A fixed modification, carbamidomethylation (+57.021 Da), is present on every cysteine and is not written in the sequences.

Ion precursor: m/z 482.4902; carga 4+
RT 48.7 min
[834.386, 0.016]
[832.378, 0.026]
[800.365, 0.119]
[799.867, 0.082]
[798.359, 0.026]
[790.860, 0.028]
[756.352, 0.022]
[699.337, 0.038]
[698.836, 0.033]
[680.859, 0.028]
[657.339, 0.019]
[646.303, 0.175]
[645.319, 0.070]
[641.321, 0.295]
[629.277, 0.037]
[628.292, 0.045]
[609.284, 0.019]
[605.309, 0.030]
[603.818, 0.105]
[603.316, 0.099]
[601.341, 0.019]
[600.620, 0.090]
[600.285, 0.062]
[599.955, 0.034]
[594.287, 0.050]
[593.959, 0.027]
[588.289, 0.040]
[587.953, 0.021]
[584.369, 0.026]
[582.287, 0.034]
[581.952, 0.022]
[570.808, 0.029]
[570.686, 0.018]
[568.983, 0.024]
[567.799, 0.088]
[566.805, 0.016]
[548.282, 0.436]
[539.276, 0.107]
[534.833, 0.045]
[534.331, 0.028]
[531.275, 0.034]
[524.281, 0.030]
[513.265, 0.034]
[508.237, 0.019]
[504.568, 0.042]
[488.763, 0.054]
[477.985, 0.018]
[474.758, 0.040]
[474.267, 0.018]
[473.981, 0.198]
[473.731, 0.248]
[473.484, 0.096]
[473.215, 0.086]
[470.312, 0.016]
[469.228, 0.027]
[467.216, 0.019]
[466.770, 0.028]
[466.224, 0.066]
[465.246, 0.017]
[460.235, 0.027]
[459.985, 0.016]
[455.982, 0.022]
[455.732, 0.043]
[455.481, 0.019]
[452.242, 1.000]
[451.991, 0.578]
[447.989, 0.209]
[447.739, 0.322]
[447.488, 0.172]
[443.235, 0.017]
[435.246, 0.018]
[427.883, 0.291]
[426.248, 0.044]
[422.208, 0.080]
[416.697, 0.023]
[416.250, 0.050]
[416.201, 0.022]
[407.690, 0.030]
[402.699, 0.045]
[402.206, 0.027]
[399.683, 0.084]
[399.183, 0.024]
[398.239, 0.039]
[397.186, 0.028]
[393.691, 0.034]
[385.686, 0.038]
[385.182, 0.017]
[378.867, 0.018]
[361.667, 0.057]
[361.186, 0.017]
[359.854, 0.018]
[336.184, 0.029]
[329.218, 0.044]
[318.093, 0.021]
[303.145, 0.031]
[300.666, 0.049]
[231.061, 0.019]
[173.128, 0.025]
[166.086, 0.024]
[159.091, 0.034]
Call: KSISN(+0.98)DWEDHLAVKHF
Chance of being right: 99%
Molecular formula: C87H127N23O27
Intensity explained: 35%
Cleavages seen: 10 of 15
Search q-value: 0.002
Source protein: Histidine kinase/HSP90-like ATPase domain-containing protein (CHLRE_09g386750v5, A8J1U1)
Location: 287-302
Protein's organism: Chlamydomonas reinhardtii
Measured neutral mass: 1925.932 Da
Order taken from the database: S2-I3, E8-D9, H10-L11, A12-K14
Annotation:
ion	m/z
immonium W	159.091
y1	166.086
y2	303.145
int(SN(+0.98)D)	318.093
b3	329.218
b4-H2O	398.239
b7-H2O(2+)	407.690
b4	416.250
b7(2+)	416.697
y7(2+)	426.248
y10(3+)	427.883
y11(3+)	466.224
y8-H2O(2+)	474.758
precursor-H2O(4+)	477.985
y12(3+)	504.568
b5-H2O	513.265
b5	531.275
y9-H2O(2+)	539.276
y9(2+)	548.282
b15(3+)	587.953
b15(3+) isotope	588.289
y15(3+)	600.285
y15(3+) isotope	600.620
y5	601.341
b6-H2O	628.292
b6-NH3	629.277
y10(2+)	641.321
b6	646.303
y11(2+)	698.836
y11(2+) isotope	699.337
y12(2+)	756.352
y13-H2O(2+)	790.860
y13(2+)	799.867
y13(2+) isotope	800.365
b7	832.378

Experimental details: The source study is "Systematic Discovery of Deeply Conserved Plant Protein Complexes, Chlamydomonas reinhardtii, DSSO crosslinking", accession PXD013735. Organism(s): Chlamydomonas reinhardtii. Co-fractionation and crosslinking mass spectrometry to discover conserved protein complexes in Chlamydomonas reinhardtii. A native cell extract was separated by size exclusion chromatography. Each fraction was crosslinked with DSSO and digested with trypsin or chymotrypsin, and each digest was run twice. Experimental condition: run type: fraction series; strain: UTEX 90; material: whole-cell native extract; treatment: DSSO crosslinking (0.5 mM, 1 hour); extract: size exclusion chromatography fraction of native extract; fraction: SEC fraction 19. Proteolytic enzyme: chymotrypsin. Spectra were recorded on Orbitrap Fusion Lumos using CID fragmentation.